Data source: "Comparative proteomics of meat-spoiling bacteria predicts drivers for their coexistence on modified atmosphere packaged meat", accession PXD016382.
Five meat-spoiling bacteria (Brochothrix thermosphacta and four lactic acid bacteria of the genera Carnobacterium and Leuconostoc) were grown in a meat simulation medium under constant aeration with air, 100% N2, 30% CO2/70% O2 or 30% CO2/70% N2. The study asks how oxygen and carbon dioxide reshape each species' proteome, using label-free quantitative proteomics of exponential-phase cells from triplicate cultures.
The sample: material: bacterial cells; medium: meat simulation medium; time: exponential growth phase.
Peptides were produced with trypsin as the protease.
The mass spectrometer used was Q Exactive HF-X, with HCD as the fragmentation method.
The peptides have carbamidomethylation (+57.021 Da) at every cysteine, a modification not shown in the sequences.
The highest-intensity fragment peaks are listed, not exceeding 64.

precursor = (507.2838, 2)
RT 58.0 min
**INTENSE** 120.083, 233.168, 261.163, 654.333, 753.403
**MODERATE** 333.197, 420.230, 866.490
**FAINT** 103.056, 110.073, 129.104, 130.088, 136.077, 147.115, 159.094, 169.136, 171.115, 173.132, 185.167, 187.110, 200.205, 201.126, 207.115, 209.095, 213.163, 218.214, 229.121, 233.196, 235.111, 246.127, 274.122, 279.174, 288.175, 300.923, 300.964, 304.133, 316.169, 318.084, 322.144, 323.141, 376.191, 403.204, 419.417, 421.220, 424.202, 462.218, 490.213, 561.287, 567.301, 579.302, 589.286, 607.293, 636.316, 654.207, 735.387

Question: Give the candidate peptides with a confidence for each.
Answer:
- FLVSFSWK | very strong

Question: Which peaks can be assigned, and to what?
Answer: 120.083 Imm-F; 233.168 a2; 753.403 y6; 261.163 b2; 654.333 y5; 333.197 y2; 866.490 y7; 420.230 y3; 567.301 y4; 159.094 Imm-W; 147.115 y1; 185.167 internal-LV-CO; 129.104 y1-H2O; 403.204 y3-NH3; 735.387 y6-H2O; 316.169 y2-NH3; 322.144 internal-SFS; 235.111 internal-SF; 274.122 internal-SW; 130.088 y1-NH3; 187.110 internal-VS; 213.163 internal-LV; 207.115 internal-SF-CO; 636.316 y5-H2O; 304.133 internal-SFS-H2O; 246.127 internal-SW-CO